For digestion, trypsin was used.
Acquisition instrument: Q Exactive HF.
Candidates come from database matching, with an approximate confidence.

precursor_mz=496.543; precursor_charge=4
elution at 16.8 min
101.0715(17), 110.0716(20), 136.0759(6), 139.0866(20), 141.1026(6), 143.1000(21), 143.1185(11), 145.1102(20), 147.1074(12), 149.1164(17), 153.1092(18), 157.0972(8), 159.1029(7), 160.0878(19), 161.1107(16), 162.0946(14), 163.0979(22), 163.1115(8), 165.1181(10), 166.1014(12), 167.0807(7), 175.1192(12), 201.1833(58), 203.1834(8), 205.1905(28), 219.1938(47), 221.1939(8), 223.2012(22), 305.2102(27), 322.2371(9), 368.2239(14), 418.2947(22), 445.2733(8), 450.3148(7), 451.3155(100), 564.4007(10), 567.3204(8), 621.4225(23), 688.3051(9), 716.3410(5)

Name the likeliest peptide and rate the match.
(+304.21)-ISVREPM(+15.99)QTGIK(+304.21) (confident)

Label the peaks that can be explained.
101.07 imm(Q); 305.21 cleaved tag; 418.29 b1; 445.27 b5++; 451.32 y1; 564.40 y2; 567.32 b7++; 621.42 y3

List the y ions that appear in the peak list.
y1, y2 and y3.

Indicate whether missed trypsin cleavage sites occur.
Missed cleavages: 1; C-terminal to R4.